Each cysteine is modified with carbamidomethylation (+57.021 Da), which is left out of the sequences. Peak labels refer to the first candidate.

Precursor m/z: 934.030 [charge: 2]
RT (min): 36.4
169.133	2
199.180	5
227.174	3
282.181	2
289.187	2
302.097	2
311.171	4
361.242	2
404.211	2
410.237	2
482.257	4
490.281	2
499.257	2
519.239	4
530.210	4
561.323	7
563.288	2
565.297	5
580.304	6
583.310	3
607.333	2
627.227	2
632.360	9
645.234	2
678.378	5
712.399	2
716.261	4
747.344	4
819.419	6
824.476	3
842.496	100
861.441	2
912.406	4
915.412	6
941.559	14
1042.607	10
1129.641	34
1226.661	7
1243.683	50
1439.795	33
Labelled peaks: 361.242 y3 | 490.281 y4 | 561.323 y5 | 632.360 y6 | 842.496 y8 | 941.559 y9 | 1042.607 y10 | 1129.641 y11 | 1243.683 y12 | 1439.795 y14 | 227.174 b2 | 824.476 y8-H2O | 1226.661 y12-NH3 | 410.237 b4-H2O | 607.333 b6-NH3 | 199.180 a2 | 282.181 int(PIA) | 311.171 int(NPV) | 482.257 int(PIAAE) | 583.310 int(PIAAET)
Peptide candidates:
- IISNPVNSTVPIAAETLK	0.99
PTMs: none | Theoretical neutral mass: 1866.0462 Da | Backbone bonds with an ion: 11 of 17 | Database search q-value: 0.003 | From protein: Malate dehydrogenase (PPAR00522_LOCUS17819, A0A6U0Y689) | Precursor neutral mass: 1866.045 Da | Termini: one end was not made by the enzyme

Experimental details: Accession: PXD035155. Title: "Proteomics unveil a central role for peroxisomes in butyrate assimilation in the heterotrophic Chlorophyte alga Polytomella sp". The sample under study is from Polytomella sp. SAG 198.80. Total cell proteins stacked in 12% SDS-PAGE, in-gel trypsin digestion; nanoLC-MS/MS on Ultimate 3000 RSLCnano with C18 column (80 min gradient) and Q Exactive HF; label-free MS1 quantification. Experimental condition: strain: SAG 198.80; material: cells; medium: HBP medium with butyrate (1 gC/L); time: exponential growth phase. enzyme=trypsin. The measurements were made on Q Exactive HF.